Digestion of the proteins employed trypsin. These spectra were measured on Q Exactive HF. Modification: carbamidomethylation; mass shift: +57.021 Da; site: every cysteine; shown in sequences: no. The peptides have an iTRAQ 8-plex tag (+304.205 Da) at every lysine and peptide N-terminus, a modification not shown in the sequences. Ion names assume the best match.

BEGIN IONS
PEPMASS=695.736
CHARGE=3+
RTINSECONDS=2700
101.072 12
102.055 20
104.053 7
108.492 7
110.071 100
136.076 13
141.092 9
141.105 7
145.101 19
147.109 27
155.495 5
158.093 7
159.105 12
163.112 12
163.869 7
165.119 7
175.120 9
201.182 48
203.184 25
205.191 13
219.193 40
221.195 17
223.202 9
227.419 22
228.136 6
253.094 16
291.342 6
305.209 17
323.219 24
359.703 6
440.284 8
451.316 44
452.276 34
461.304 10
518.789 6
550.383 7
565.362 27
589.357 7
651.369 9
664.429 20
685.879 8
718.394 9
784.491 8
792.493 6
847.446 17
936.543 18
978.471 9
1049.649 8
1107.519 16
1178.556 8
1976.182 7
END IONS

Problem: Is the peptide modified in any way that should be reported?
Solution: Negative.

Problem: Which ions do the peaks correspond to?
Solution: imm(H) 110.07 | y1 451.32 | b1 452.28 | b2 565.36 | b3 664.43 | b6 936.54 | tag ion 305.21 | imm(Q) 101.07 | b9(2+) 651.37 | y4 784.49 | b10-H2O(2+) 685.88 | b7 1049.65 | y2 550.38 | b4 792.49 | y6(2+) 518.79

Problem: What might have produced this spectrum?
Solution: FLVQSGIHDSFVK 0.99

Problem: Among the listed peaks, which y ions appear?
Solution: y1, y2, y4 and y6.